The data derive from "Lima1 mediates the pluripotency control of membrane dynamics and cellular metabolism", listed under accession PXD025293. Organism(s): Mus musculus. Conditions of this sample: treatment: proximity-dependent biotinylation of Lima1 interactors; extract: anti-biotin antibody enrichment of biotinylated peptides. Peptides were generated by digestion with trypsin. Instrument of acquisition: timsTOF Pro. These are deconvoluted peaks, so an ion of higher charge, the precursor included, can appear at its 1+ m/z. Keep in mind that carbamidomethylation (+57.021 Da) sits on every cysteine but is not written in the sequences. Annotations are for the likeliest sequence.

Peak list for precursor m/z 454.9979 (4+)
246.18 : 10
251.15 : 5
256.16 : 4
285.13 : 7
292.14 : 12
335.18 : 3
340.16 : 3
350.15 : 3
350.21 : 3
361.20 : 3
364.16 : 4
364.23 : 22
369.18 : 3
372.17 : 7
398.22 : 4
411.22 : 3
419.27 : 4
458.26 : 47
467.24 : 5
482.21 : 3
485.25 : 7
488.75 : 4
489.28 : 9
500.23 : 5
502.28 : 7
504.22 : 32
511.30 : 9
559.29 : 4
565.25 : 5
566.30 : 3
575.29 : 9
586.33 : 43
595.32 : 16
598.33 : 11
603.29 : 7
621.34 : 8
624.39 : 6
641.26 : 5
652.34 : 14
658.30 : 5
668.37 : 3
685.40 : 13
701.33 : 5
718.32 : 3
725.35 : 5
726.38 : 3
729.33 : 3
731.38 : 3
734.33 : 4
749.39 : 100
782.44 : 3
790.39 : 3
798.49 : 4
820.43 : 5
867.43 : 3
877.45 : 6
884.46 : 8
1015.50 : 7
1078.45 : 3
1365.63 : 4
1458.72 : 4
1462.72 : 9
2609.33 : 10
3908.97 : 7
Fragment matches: y2 246.18, internal PGH 292.14, internal HPD 350.15, internal LLH 364.23, internal HFS 372.17, internal LHF 398.22, y4 458.26, internal LHFS 485.25, internal HFSQ 500.23, internal PGHPD 504.22, internal LLHF 511.30, y5 595.32, internal PGHPDV 603.29, b5 624.39, y6 652.34, y7-H2O 731.38, y7 749.39, y8 820.43, y9 877.45
Peptide call: ILLHFSQTGAPGHPDVK (prob. 98%)
PTMs: none; Formula: C83H129N23O23; Precursor mass error: -0.4 ppm; Matched intensity: 54%; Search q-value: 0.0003; Taxon: Mus musculus